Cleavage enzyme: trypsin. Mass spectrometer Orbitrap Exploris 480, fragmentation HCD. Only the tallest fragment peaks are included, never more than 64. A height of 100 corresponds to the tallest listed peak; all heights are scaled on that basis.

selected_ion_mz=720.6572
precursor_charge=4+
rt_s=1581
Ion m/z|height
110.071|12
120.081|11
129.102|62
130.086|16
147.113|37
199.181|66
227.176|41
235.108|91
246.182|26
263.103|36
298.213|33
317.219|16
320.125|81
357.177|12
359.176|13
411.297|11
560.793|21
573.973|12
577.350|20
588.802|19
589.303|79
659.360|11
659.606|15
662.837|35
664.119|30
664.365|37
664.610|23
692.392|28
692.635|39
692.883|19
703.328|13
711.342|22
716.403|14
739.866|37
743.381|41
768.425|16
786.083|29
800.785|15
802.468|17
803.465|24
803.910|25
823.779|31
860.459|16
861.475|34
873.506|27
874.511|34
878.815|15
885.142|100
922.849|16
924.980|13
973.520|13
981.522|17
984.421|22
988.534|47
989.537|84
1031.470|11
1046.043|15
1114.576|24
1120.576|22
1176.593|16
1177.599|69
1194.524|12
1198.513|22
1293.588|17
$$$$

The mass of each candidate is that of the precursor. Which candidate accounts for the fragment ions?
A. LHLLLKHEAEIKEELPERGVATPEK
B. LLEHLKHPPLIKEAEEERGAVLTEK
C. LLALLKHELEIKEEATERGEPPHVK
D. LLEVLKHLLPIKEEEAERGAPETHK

C (LLALLKHELEIKEEATERGEPPHVK).

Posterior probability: 0.99
Identified fragments: y1+ (147.113), y2+ (246.182), y5+ (577.350), y13++ (739.866), y14++ (803.910), y15++ (860.459), y15+++ (573.973), y16++ (924.980), y17++ (981.522), y18++ (1046.043), y19++ (1114.576), y19+++ (743.381), y20+++ (786.083), y21+++ (823.779), y22+++ (861.475), y23+++ (885.142), y23++++ (664.119), y24+++ (922.849), b2+ (227.176), b3+ (298.213), b4+ (411.297), b20+++ (768.425), b21+++ (800.785), b23+++ (878.815), y1-H2O+ (129.102), y1-NH3+ (130.086), a2+ (199.181), precursor-NH3++++ (716.403), Imm-H (110.071), y23++++ isotope (664.365), y23++++ 2nd isotope (664.610)
Probable second peptide in the scan: DFGMDAEDLKAVK/2 at m/z 719.85, with b2+ (263.103), y3+ (317.219), b3+ (320.125), y7+ (802.468), y8+ (873.506), y9+ (988.534), y11+ (1176.593)